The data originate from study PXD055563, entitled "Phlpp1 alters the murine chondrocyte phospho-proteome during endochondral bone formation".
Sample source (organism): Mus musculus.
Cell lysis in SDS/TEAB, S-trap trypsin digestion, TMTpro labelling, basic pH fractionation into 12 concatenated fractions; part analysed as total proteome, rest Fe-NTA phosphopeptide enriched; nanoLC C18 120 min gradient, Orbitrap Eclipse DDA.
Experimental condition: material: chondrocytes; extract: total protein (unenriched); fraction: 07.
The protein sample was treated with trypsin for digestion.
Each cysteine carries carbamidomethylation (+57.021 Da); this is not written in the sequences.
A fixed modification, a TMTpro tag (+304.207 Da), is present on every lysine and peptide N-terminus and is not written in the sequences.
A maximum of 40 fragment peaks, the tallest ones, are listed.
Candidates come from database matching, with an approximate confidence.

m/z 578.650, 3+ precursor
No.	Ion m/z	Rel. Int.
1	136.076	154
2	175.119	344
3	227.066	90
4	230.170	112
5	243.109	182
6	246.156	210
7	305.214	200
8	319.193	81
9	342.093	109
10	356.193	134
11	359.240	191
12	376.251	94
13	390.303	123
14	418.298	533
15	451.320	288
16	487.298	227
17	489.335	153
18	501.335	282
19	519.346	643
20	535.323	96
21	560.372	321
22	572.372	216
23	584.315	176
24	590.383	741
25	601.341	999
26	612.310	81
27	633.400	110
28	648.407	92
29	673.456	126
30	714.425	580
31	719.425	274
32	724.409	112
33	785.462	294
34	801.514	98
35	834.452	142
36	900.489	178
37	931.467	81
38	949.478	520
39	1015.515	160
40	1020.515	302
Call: LTAEDDALNQIAR
P(correct): 99%
Calculated mass: 1732.9280 Da
Explained intensity: 79%
Cleavages seen: 12 of 12
Protein: Leucine rich repeat (in FLII) interacting protein 1 (Lrrfip1, A0A087WNU6)
Residues: 19-31
Protein's organism: Mus musculus
Precursor neutral mass: 1732.928 Da
Peak assignments: [(175.119, "y1"), (243.109, "internal NQ"), (246.156, "y2"), (305.214, "cleaved tag"), (356.193, "internal LNQ"), (359.240, "y3"), (390.303, "a1"), (418.298, "b1"), (487.298, "y4"), (501.335, "b2-H2O"), (519.346, "b2"), (572.372, "b3-H2O"), (584.315, "y5-NH3"), (590.383, "b3"), (601.341, "y5"), (714.425, "y6"), (719.425, "b4"), (785.462, "y7"), (834.452, "b5"), (900.489, "y8"), (931.467, "b6-H2O"), (949.478, "b6"), (1015.515, "y9"), (1020.515, "b7")]